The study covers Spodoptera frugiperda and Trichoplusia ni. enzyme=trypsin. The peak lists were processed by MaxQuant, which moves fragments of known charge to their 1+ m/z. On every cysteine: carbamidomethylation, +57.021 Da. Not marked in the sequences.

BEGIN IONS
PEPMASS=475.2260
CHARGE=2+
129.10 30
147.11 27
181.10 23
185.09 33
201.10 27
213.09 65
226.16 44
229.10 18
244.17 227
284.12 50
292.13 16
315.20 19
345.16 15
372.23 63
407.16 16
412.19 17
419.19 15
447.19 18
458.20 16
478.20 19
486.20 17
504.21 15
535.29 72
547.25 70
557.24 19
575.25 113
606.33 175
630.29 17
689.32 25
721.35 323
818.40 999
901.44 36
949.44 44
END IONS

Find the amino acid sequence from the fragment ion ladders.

The precursor has m/z 475.2260 and charge 2+, which gives a neutral mass of 948.437 Da.

y series, C-terminal residue first, counted from water plus a proton (19.018):
y1 147.11: +128.09 = K
y2 244.17: +97.06 = P
y3 315.20: +71.03 = A
y4 372.23: +57.03 = G
y5 535.29: +163.06 = Y
y6 606.33: +71.04 = A
y7 721.35: +115.02 = D
y8 818.40: +97.05 = P
Remaining mass between the last y ion and MH+: 131.04 = M

The peptide assignment is MPDAYGAPK, for which the calculated mass is 948.438 Da.

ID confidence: 99%
Annotation: 129.10 is y1-H2O; 147.11 is y1; 185.09 is PD-CO internal; 201.10 is a2; 213.09 is PD internal; 226.16 is y2-H2O; 229.10 is b2; 244.17 is y2; 284.12 is PDA internal; 292.13 is AYG internal; 315.20 is y3; 372.23 is y4; 407.16 is DAYG internal; 447.19 is PDAY internal; 504.21 is PDAYG internal; 535.29 is y5; 575.25 is PDAYGA internal; 606.33 is y6; 721.35 is y7; 818.40 is y8; 949.44 is precursor